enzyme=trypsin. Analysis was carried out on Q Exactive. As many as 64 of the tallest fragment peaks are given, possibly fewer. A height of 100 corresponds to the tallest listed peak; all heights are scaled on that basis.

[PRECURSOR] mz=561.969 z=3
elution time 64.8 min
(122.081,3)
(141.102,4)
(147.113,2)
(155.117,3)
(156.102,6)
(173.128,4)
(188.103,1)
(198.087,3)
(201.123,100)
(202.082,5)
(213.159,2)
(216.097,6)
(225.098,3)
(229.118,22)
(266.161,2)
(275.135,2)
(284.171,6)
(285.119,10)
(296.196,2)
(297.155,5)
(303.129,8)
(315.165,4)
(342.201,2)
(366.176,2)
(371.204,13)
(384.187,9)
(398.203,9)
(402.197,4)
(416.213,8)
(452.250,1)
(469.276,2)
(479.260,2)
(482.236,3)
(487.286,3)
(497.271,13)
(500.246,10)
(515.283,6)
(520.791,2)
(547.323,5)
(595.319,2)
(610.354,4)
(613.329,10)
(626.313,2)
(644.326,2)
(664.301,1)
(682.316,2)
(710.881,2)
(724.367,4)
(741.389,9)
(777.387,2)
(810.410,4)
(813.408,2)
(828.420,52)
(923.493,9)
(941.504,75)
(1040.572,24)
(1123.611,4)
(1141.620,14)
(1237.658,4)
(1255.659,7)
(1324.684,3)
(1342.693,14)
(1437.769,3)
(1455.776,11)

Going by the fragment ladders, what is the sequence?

The precursor at m/z 561.969 with charge 3+ has a neutral mass of 1682.885 Da.

From the C-terminus, the y series, with water plus one proton (19.018) as its origin:
y1 147.113: +128.095 = K
y2 284.171: +137.058 = H
y3 371.204: +87.033 = S
y4 500.246: +129.042 = E
y5 613.329: +113.083 = L/I
y6 741.389: +128.060 = Q
y7 828.420: +87.031 = S
y8 941.504: +113.084 = L/I
y9 1040.572: +99.068 = V
y10 1141.620: +101.048 = T
y11 1255.659: +114.039 = N
y12 1342.693: +87.034 = S
y13 1455.776: +113.083 = L/I
What is left from the last y ion to MH+: 228.12 = a mass that would fit D + L/I, or E + V

b series from the N-terminal end, starting value H+ (1.007):
b2 229.118: +228.111 = a mass that would fit D + L/I, or E + V, or M + P
b3 342.201: +113.083 = L/I
b? 644.326: +302.125 = a gap, not read here

Sequence with mass gaps: [gap 228.111]LSNTVLSQLESHK. L is written for L/I.

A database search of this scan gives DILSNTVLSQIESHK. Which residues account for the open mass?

The gap of 228.111 is DI, calculated 228.111.
Whole peptide: calculated 1682.884 Da, measured 1682.885.

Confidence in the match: 99%
Peak annotations: 147.113 y1 | 188.103 int(NT-CO) | 198.087 int(NT-H2O) | 201.123 a2 | 202.082 int(SN) | 213.159 int(VL) | 216.097 int(NT) | 225.098 int(SH) | 229.118 b2 | 266.161 y2-H2O | 284.171 y2 | 285.119 int(SNT-H2O) | 297.155 int(LSN-H2O) | 303.129 int(SNT) | 315.165 int(LSN) | 342.201 b3 | 371.204 y3 | 402.197 int(SNTV) | 416.213 int(LSNT) | 482.236 y4-H2O | 500.246 y4 | 520.791 y9(2+) | 595.319 y5-H2O | 613.329 y5 | 626.313 b6-H2O | 644.326 b6 | 724.367 y6-NH3 | 741.389 y6 | 810.410 y7-H2O | 828.420 y7 | 923.493 y8-H2O | 941.504 y8 | 1040.572 y9 | 1123.611 y10-H2O | 1141.620 y10 | 1237.658 y11-H2O | 1255.659 y11 | 1324.684 y12-H2O | 1342.693 y12 | 1437.769 y13-H2O | 1455.776 y13